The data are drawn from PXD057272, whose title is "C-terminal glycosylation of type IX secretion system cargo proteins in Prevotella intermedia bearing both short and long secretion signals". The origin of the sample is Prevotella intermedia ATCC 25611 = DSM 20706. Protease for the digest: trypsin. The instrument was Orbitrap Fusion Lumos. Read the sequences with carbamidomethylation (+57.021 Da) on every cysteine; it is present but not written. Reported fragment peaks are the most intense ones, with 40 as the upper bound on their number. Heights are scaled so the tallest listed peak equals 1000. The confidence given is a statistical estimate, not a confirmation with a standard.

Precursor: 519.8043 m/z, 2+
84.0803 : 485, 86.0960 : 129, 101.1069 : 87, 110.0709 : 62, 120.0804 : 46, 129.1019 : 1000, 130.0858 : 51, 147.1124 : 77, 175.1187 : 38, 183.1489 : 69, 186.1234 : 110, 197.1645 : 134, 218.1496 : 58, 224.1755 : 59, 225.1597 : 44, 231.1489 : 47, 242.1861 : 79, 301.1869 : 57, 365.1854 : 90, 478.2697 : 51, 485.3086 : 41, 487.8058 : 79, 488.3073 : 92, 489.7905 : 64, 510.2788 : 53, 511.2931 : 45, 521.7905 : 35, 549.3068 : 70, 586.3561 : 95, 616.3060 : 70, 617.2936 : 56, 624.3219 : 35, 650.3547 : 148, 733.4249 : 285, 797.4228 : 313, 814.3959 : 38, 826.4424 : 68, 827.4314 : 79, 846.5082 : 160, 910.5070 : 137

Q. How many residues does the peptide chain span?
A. 9 residues long.

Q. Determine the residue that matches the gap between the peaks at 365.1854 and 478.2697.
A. gap=113.0843; residue=leucine or isoleucine (L/I); residue mass=113.0841

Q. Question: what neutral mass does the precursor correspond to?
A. The value is 1037.594 Da, the product of (m/z − 1.00728) and 2.

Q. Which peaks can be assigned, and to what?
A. 147.1124 = y1 +K, 218.1496 = y2 +A, 365.1854 = y3 +M(+15.99), 478.2697 = y4 +L, 549.3068 = y5 +A, 650.3547 = y6 +T, 797.4228 = y7 +F, 910.5070 = y8 +L, 242.1861 = b2 +KL, 129.1019 = y1-H2O, 130.0858 = y1-NH3, 301.1869 = y3-CH4SO, 485.3086 = y5-CH4SO, 586.3561 = y6-CH4SO, 733.4249 = y7-CH4SO, 846.5082 = y8-CH4SO, 224.1755 = b2-H2O, 225.1597 = b2-NH3, 101.1069 = a1, 487.8058 = p-CH4SO(2+), 511.2931 = p-NH3(2+), 84.0803 = imm. K-NH3, 86.0960 = imm. L/I, 120.0804 = imm. F, 488.3073 = p-CH4SO(2+) M+1

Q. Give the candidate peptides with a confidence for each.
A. KLFTALM(+15.99)AK
Reliability: 99%

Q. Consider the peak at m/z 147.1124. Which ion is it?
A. The annotation at m/z 147.1124 is y1, which stands for the last residue (K), charge 1+.